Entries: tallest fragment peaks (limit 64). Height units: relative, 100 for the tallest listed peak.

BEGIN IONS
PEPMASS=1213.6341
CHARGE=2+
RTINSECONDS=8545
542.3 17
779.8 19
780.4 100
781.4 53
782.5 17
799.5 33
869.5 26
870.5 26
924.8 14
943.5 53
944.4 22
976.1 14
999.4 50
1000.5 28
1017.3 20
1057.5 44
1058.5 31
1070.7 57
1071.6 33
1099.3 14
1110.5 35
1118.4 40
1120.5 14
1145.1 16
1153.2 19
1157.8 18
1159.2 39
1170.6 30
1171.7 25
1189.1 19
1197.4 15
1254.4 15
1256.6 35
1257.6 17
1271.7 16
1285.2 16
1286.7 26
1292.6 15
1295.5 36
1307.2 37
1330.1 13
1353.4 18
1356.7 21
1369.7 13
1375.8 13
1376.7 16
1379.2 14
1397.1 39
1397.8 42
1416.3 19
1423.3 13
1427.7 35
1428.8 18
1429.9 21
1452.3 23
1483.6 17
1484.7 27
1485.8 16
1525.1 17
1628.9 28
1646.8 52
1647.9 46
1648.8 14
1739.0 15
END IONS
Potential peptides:
#1 [+229.1629]-QLAQEAEAWLNYPC[+57.0215]FK[+229.1629]	99%
Modified residues: a TMT 6/10/11-plex tag on the N-terminus, carbamidomethylation on C14 and a TMT 6/10/11-plex tag on K16 | Precursor error: +1.3 ppm | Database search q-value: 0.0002 | Source protein: 2'-5'-oligoadenylate synthase 1 (OAS1, P00973) | Organism: Homo sapiens | Measured neutral mass: 2425.254 Da | Residues the ladder does not order: Q1-A3, Q4-E5, P13-K16
Peak assignments: {"780.4": "y4", "943.5": "y5", "1057.5": "y6", "1170.6": "y7", "1356.7": "y8", "1427.7": "y9", "542.3": "b3", "799.5": "b5", "870.5": "b6", "999.4": "b7", "1070.7": "b8", "1256.6": "b9", "1369.7": "b10", "1483.6": "b11", "1646.8": "b12", "1628.9": "b12-H2O", "781.4": "y4 isotope", "944.4": "y5 isotope", "1000.5": "b7 isotope", "1058.5": "y6 isotope", "1071.6": "b8 isotope", "1171.7": "y7 isotope", "1257.6": "b9 isotope", "1428.8": "y9 isotope", "1647.9": "b12 isotope"}

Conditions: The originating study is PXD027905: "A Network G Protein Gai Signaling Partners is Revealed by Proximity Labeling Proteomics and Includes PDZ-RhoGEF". Origin (species): Homo sapiens. Digestion protease: trypsin. Instrument: Orbitrap Fusion; fragmentation: CID. The fragment scans are low resolution (about ±0.5 m/z).